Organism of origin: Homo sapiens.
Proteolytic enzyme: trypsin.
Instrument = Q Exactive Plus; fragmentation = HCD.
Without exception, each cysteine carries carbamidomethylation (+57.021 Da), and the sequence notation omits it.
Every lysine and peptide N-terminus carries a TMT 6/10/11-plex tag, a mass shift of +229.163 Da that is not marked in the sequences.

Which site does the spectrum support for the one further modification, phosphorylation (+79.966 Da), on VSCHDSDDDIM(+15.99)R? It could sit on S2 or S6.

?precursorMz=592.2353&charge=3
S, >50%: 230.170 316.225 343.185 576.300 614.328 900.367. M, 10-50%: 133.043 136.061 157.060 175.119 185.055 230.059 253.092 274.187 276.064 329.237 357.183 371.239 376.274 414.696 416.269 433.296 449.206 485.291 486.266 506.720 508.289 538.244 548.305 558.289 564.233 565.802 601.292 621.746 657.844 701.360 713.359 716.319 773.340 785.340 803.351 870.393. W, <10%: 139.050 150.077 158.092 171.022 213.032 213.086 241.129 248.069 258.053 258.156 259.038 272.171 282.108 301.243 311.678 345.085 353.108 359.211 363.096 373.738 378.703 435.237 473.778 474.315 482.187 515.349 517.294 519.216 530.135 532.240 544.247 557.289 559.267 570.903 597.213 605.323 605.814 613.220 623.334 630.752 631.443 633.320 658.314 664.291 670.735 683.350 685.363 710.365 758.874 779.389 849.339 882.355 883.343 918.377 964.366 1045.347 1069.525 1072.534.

site: S6 | peptide: VSCHDS(+79.97)DDDIM(+15.99)R. ion(s): b5++ at 414.696, b2 at 416.269 and b3 at 576.300 | fits: S6 | does not fit: S2.

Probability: 0.99
Peak annotations: 133.043 -> imm C(cam), 158.092 -> y1-NH3, 175.119 -> y1, 230.170 -> cleaved tag, 258.156 -> y2-CH4SO, 301.243 -> a1, 329.237 -> b1, 357.183 -> b4++, 371.239 -> y3-CH4SO, 414.696 -> b5++, 416.269 -> b2, 435.237 -> y3, 449.206 -> b6-H3PO4++, 486.266 -> y4-CH4SO, 506.720 -> b7-H3PO4++, 548.305 -> a3, 558.289 -> b3-H2O, 564.233 -> b8-H3PO4++, 570.903 -> precursor-CH4SO+++, 576.300 -> b3, 601.292 -> y5-CH4SO, 613.220 -> b8++, 621.746 -> b9-H3PO4++, 670.735 -> b9++, 685.363 -> a4, 713.359 -> b4, 716.319 -> y6-CH4SO, 849.339 -> y7-H3PO4, 964.366 -> y8-H3PO4